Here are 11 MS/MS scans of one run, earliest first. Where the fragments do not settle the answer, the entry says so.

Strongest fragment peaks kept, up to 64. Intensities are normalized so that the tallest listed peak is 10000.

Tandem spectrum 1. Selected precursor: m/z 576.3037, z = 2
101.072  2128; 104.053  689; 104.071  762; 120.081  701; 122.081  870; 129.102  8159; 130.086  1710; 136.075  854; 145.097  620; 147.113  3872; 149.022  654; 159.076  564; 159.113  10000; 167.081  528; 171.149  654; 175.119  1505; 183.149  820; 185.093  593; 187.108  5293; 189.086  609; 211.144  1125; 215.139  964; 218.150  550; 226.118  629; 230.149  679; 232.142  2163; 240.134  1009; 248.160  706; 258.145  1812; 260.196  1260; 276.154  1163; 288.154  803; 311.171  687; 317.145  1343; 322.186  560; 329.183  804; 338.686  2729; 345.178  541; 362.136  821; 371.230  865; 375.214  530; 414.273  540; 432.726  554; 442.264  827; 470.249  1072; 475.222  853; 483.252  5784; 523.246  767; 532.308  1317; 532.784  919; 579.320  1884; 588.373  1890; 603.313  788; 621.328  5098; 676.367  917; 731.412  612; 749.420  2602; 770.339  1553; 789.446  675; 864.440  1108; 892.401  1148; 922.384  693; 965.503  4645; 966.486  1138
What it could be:
- SVTDKPTM[Dioxidation]IK [very likely, 85%]
- another sequence or form [long shot, 15%]
Bonds covered: 7 of 9
Taxon: Marchantia polymorpha
Neutral mass: 1150.593 Da
Identified fragments: 159.113 a2; 129.102 y1-H2O; 483.252 y8²⁺; 187.108 b2; 621.328 y5; 965.503 y8; 147.113 y1; 749.420 y6; 130.086 y1-NH3; 260.196 y2; 892.401 b8; 864.440 y7; 532.784 y9²⁺; 475.222 int PTM[Dioxidation]I; 362.136 int PTM[Dioxidation]; 288.154 b3; 603.313 y5-H2O; 104.053 immonium M; 311.171 y5²⁺; 731.412 y6-H2O; 432.726 y7²⁺; 345.178 int TDK; 375.214 y6²⁺

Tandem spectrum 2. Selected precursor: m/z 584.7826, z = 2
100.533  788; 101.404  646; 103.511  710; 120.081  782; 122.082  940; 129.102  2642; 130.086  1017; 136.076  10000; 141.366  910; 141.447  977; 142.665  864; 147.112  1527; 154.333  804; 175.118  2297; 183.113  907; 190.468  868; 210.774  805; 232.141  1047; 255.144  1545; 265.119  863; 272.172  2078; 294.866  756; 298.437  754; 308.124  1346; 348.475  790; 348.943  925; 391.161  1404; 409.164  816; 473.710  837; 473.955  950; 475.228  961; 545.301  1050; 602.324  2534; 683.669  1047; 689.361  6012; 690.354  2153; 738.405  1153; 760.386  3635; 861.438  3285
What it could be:
- SGYTASGSSVPR [near certain, 99%]
Bonds covered: 7 of 11
Neutral mass: 1167.551 Da
Specificity: one end was not made by the enzyme
Identified fragments: 136.076 immonium Y; 689.361 y7; 760.386 y8; 861.438 y9; 602.324 y6; 175.118 y1; 272.172 y2; 255.144 y2-NH3; 391.161 b4-H2O; 308.124 b3; 545.301 y5; 265.119 int YT; 409.164 b4

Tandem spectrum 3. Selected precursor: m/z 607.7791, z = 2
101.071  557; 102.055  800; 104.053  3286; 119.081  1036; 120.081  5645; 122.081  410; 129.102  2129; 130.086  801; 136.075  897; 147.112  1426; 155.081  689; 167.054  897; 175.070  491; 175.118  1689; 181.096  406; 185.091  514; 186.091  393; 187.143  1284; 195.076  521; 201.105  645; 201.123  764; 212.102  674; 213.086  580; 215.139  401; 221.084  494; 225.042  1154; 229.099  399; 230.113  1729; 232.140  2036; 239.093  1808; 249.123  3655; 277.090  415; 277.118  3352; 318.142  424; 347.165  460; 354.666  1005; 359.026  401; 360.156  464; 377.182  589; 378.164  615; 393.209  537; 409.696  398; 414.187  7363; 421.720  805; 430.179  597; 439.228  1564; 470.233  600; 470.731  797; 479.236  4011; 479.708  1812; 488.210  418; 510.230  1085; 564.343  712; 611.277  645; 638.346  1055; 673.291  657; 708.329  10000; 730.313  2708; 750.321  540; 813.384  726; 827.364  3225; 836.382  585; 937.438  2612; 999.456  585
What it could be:
- FETQPGDTYR selected as M+1 [near certain, 99%]
Bonds covered: 6 of 9
Neutral mass: 1213.544 Da (M+1 peak)
Identified fragments: 708.329 y6; 120.081 immonium F; 249.123 a2; 277.118 b2; 937.438 y8; 175.118 y1; 439.228 y3; 354.666 y6²⁺; 136.075 immonium Y; 102.055 immonium E; 611.277 y5; 378.164 b3; 836.382 y7; 101.071 immonium Q; 360.156 b3-H2O; 488.210 b4-H2O; 409.696 y7-H2O²⁺

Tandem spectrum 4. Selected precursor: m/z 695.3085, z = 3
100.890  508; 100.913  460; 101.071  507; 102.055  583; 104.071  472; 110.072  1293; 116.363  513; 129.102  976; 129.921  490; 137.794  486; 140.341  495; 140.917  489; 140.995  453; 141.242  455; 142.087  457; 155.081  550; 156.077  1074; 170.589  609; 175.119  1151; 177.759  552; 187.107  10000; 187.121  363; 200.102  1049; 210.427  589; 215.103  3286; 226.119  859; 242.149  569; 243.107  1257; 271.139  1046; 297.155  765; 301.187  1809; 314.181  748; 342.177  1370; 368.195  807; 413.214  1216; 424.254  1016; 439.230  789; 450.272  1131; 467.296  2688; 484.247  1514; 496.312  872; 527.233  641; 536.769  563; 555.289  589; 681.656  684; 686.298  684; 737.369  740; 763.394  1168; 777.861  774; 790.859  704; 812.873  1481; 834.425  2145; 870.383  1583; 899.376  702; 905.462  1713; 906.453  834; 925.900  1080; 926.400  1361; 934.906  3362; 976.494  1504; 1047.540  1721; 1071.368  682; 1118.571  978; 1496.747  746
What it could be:
- DVEDAARPTTQQEDFHSH selected as M+1 [very likely, 90%]
Bonds covered: 6 of 17
Neutral mass: 2082.904 Da (M+1 peak)
Identified fragments: 187.107 a2; 934.906 y16²⁺; 215.103 b2; 870.383 y15²⁺; 812.873 y14²⁺; 926.400 y16-NH3²⁺; 110.072 immonium H; 243.107 y2; 925.900 y16-H2O²⁺; 156.077 y1; 527.233 y4; 102.055 immonium E; 101.071 immonium Q

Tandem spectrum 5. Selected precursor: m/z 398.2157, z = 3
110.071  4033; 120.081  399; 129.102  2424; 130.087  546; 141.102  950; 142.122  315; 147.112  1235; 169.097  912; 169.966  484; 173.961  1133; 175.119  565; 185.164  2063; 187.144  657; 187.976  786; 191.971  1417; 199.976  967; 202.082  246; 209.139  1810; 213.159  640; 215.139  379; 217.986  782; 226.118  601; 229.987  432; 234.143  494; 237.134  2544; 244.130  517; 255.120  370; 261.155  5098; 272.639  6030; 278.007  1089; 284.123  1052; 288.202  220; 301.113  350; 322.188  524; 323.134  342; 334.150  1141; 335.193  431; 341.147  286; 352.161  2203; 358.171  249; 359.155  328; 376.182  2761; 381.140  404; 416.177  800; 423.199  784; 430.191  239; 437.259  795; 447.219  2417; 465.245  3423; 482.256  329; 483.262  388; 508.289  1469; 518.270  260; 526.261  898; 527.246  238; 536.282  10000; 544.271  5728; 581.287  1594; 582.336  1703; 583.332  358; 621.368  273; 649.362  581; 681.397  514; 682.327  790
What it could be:
- HVDIAIPAN[Deamidated]NK [very likely, 90%]
- HVDIAIPANN[Deamidated]K [long shot, 5%]
Positional isomers that this scan does not fully resolve.
Bonds covered: 9 of 10
Taxon: Marchantia polymorpha
Neutral mass: 1191.625 Da
Identified fragments (best match): 536.282 b5; 272.639 y5²⁺; 544.271 y5; 261.155 y2; 110.071 immonium H; 465.245 b4; 376.182 y3; 237.134 b2; 129.102 y1-H2O; 447.219 y4; 352.161 b3; 209.139 a2; 508.289 a5; 147.112 y1; 334.150 b3-H2O; 284.123 int PAN[Deamidated]; 141.102 int PA-CO; 169.097 int PA; 649.362 b6; 130.087 y1-NH3; 244.130 y2-NH3; 301.113 int AN[Deamidated]N; 359.155 y3-NH3; 621.368 a6; 518.270 b5-H2O; 358.171 y3-H2O; 430.191 y4-NH3; 527.246 y5-NH3

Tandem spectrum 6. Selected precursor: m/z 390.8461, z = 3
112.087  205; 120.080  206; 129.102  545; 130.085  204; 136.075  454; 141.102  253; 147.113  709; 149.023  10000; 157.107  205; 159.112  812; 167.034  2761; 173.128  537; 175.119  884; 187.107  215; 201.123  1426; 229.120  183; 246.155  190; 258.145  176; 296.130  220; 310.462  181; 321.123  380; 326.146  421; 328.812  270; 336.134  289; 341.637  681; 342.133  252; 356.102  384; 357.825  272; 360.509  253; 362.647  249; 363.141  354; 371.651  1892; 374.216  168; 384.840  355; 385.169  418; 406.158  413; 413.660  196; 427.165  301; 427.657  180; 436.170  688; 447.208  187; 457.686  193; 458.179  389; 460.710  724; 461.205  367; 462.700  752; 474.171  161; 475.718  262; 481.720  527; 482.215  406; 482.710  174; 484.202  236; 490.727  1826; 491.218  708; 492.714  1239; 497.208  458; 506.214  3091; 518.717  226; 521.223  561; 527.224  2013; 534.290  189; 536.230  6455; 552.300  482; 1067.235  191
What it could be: unknown
Neutral mass: 1169.516 Da

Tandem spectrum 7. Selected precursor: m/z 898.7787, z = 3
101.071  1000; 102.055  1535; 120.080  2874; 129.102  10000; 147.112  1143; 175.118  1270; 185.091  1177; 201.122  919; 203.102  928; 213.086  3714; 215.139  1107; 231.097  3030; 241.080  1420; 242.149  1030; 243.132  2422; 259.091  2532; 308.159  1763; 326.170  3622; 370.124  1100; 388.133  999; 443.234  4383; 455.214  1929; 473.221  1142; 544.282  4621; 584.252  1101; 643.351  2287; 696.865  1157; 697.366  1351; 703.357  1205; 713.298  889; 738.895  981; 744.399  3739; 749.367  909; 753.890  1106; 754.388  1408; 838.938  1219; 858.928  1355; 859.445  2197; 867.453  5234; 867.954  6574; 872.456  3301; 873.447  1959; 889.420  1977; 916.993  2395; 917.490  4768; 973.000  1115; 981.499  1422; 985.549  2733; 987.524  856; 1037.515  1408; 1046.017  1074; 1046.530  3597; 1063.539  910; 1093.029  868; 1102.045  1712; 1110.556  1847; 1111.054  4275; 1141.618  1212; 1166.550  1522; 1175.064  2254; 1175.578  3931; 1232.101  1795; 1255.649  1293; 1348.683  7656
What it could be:
- ETIEEEEVGAVNHNGVIQTVTPNGR selected as M+2 [near certain, 98%]
Bonds covered: 18 of 24
Taxon: Marchantia polymorpha
Neutral mass: 2693.314 Da (M+2 peak)
Identified fragments: 867.954 y17²⁺ iso1; 867.453 y17²⁺; 917.490 y18²⁺ iso1; 544.282 y5; 443.234 y4; 1111.054 y21²⁺ iso1; 744.399 y7; 213.086 b2-H2O; 326.170 b3-H2O; 872.456 y8; 231.097 b2; 985.549 y9; 259.091 int EE; 243.132 int IE; 916.993 y18²⁺; 643.351 y6; 1175.064 y22²⁺; 455.214 b4-H2O; 1110.556 y21²⁺; 1102.045 y21-NH3²⁺; 102.055 a1; 1166.550 y22-NH3²⁺; 981.499 y19²⁺; 241.080 int EE-H2O; 1037.515 y20-NH3²⁺; 754.388 y14²⁺ iso1; 858.928 y17-NH3²⁺; 697.366 y13²⁺ iso1; 175.118 y1; 838.938 y16²⁺; 1141.618 y11; 696.865 y13²⁺; 473.221 b4; 973.000 y19-NH3²⁺; 215.139 int TI; 753.890 y14²⁺; 584.252 b5-H2O; 370.124 int EEE-H2O; 1046.017 y20²⁺; 242.149 int IQ; 101.071 immonium Q; 388.133 int EEE; 203.102 a2; 201.122 int TV; 713.298 b6-H2O

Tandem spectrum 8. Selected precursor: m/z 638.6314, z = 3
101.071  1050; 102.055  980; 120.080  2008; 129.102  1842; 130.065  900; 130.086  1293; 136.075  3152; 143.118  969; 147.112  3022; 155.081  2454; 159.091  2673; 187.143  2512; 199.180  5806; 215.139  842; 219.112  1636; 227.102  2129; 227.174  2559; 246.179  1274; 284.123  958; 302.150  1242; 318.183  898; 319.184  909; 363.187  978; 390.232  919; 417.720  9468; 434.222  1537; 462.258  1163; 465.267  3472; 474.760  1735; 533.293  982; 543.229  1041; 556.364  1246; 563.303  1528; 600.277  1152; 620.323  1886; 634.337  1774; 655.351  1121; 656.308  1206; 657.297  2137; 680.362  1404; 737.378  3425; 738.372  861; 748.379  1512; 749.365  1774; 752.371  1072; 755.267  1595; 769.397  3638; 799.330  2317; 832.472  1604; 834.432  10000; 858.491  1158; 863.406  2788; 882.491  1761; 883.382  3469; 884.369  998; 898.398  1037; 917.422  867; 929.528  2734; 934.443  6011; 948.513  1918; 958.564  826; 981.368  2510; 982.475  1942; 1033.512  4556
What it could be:
- KS[Phospho]SEWGPEVPGFVASEK [toss-up, 45%]
- KSS[Phospho]EWGPEVPGFVASEK [toss-up, 40%]
- another sequence or form [long shot, 15%]
Positional isomers that this scan does not fully resolve.
Neutral mass: 1912.872 Da
Identified fragments (best match): 834.432 y8; 417.720 y8²⁺; 883.382 b8-H3PO4; 737.378 y7; 147.112 y1; 159.091 immonium W; 981.368 b8; 657.297 b6-H3PO4; 120.080 immonium F; 129.102 y1-H2O; 755.267 b6; 434.222 y4; 680.362 y6; 130.086 y1-NH3; 302.150 int PGF; 600.277 b5-H3PO4; 533.293 y5; 102.055 immonium E; 363.187 y3; 284.123 int GPE

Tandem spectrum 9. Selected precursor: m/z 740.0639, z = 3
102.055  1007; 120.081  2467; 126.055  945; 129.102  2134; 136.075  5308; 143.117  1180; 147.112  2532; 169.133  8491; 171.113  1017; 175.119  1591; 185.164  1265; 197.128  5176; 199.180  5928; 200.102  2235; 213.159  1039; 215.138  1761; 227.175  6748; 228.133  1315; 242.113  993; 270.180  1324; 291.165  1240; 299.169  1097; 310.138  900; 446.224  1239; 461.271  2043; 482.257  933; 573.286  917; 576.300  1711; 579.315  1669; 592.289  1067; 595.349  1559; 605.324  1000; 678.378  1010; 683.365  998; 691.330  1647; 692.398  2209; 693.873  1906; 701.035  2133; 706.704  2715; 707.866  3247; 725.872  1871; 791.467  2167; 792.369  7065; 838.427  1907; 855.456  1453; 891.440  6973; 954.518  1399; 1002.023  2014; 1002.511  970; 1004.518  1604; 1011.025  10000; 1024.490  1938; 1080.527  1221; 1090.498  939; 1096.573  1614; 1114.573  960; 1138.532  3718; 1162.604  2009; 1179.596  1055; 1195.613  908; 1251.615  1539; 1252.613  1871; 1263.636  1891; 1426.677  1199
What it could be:
- VPPN[Deamidated]GLVLYTGTIVTDDGKEK selected as M+1 [very likely, 90%]
Bonds covered: 14 of 20
Neutral mass: 2217.170 Da (M+1 peak)
Identified fragments: 1011.025 y19²⁺; 169.133 a2; 792.369 y7; 891.440 y8; 136.075 immonium Y; 197.128 b2; 706.704 y20³⁺; 147.112 y1; 791.467 b8; 129.102 y1-H2O; 461.271 y4; 1002.023 y19-H2O²⁺; 1162.604 y11; 1263.636 y12; 215.138 int TI; 576.300 y5; 579.315 b6; 691.330 y6; 1004.518 y9; 954.518 b9; 270.180 int GLV; 185.164 int LV-CO; 446.224 y8²⁺; 1426.677 y13; 143.117 int GL-CO; 213.159 int LV; 171.113 int GL; 678.378 b7; 102.055 immonium E; 1002.511 y19-NH3²⁺; 482.257 int PN[Deamidated]GLV; 573.286 y11-NH3²⁺; 1195.613 b12-H2O; 310.138 int PPN[Deamidated]

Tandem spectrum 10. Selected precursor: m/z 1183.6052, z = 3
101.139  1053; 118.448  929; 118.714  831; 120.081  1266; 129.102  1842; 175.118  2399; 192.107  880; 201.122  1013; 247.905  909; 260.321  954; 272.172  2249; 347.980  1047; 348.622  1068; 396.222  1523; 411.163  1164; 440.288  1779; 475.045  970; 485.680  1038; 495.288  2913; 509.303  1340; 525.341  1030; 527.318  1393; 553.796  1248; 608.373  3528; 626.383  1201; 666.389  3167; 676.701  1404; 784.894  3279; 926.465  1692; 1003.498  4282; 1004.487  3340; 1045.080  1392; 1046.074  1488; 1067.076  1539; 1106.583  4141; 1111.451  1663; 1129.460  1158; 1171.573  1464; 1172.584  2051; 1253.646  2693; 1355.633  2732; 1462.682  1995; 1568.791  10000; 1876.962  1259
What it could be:
- AGVVLSVPGGPSN[Deamidated]GSTGASASLLPSMFPAGNTPPLSPR [toss-up, 60%]
- another sequence or form [toss-up, 40%]
Neutral mass: 3547.794 Da
Identified fragments: 1568.791 y15; 1106.583 y11; 608.373 b7-H2O; 784.894 y15²⁺; 666.389 y6; 1253.646 y12; 175.118 y1; 272.172 y2; 440.288 b5; 527.318 b6; 509.303 b6-H2O; 120.081 immonium F; 553.796 y11²⁺; 626.383 b7; 201.122 int LS

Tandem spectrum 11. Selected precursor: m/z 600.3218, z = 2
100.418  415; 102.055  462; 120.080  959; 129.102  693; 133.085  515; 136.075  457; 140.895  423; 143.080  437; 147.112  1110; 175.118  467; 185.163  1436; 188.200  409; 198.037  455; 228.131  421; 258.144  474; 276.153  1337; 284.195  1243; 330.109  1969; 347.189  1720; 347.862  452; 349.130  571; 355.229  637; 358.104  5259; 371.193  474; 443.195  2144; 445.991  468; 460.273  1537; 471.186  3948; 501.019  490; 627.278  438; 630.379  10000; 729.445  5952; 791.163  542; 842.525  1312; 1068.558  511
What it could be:
- C[Pyro-carbamidomethyl]DVLVGLLAEK [likely, 70%]
- another sequence or form [long shot, 30%]
Neutral mass: 1198.629 Da
Identified fragments: 630.379 y6; 729.445 y7; 358.104 b3; 471.186 b4; 443.195 a4; 330.109 a3; 347.189 y3; 460.273 y4; 276.153 y2; 842.525 y8; 284.195 int GLL; 147.112 y1; 129.102 y1-H2O; 355.229 int GLLA; 258.144 y2-H2O; 102.055 immonium E; 627.278 b6

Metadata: The biological material was derived from Marchantia polymorpha. Recorded for this sample: run type: fraction series; material: thallus with rhizoids; pooled conditions: Tak-1, Tak-2, Mpfer-1, Mpmri-1; extract: strong cation exchange fractionation; fraction: SCX fraction 6. Enzyme used for proteolysis: trypsin. The measurements used Q Exactive Plus as the mass spectrometer and HCD for fragmentation.